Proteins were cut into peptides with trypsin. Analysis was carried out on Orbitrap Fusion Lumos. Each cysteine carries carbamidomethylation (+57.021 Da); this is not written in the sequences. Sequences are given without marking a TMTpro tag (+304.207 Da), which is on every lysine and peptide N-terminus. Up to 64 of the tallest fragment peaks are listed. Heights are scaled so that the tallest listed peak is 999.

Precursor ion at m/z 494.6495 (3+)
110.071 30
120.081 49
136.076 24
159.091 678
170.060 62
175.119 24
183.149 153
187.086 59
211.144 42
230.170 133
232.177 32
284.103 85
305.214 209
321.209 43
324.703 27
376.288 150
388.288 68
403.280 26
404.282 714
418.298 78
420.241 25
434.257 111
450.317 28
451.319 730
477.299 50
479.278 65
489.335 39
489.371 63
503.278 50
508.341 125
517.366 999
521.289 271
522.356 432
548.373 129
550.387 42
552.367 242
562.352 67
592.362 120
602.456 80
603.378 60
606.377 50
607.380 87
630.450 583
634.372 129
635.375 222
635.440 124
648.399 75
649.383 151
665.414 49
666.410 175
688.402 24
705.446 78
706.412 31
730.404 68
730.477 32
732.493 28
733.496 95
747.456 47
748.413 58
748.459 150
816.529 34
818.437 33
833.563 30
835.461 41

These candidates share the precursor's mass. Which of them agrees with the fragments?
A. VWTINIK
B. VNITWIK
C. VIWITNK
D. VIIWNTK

Which one? D, VIIWNTK.

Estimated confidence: very strong
Identified fragments: 159.091 (W immonium), 305.214 (tag ion), 324.703 (y3-H2O^2), 376.288 (a1), 404.282 (b1), 451.319 (y1), 489.371 (a2), 517.366 (b2), 552.367 (y2), 602.456 (a3), 630.450 (b3), 648.399 (y3-H2O), 649.383 (y3-NH3), 666.410 (y3), 816.529 (b4), 835.461 (y4-NH3)